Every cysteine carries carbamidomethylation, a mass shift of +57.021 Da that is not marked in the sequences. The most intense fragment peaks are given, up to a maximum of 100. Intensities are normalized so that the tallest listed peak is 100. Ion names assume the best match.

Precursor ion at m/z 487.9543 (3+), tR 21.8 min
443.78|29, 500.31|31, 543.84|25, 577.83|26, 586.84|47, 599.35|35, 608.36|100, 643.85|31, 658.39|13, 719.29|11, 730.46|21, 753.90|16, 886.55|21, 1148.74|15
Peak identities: 730.46 is y6, 886.55 is y8 +GV, 443.78 is y8^2, 500.31 is y9^2 +L, 543.84 is y10^2 +S, 608.36 is y11^2 +E, 599.35 is y11-H2O^2
Best candidate: FVESLGVEKIGKR
Confidence in the match: very likely
Could also be: nothing close
Modified residues: none
Elemental formula: C66H112N18O19
Matched intensity: 62%
Cleavages seen: 5 of 12
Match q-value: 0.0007

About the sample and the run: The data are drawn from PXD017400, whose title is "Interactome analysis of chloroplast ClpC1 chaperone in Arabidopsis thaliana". Sample species: Arabidopsis thaliana. The sample: material: rosette leaf, StrepTactin affinity eluate. For digestion, trypsin was used. Run on Q Exactive.